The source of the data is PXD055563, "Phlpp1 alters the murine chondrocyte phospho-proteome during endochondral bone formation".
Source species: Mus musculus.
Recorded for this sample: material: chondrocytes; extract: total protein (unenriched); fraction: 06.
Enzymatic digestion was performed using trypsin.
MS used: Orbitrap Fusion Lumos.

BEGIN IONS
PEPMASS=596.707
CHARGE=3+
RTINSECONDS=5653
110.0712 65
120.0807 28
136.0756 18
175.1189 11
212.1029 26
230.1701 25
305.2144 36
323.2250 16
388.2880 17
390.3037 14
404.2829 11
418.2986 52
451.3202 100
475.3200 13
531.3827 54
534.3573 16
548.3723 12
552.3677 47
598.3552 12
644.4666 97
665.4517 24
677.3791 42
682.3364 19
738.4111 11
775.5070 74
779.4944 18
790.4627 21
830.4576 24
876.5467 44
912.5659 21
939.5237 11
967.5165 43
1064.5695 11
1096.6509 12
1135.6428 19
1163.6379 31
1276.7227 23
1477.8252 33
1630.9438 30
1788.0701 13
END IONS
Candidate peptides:
1) [+304.2071]-LLLMHPNLTK[+304.2071] - 99%
Modifications: a TMTpro tag on the N-terminus and a TMTpro tag on K10
Chemical formula: C70[13C]14H144N16[15N]4O19S
Explained intensity: 58%
Bonds covered: 9 of 9
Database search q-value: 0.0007
Source protein: Transmembrane protein 214 (Tmem214, Q8BM55)
Location: 301-310
Organism: Mus musculus
Order taken from the database: none
Ions assigned: 451.3202 (y1); 552.3677 (y2); 665.4517 (y3); 779.4944 (y4); 876.5467 (y5); 418.2986 (b1); 531.3827 (b2); 644.4666 (b3); 775.5070 (b4); 912.5659 (b5); 534.3573 (y2-H2O); 390.3037 (a1); 212.1029 (internal PN); 110.0712 (imm(H)); 305.2144 (cleaved tag)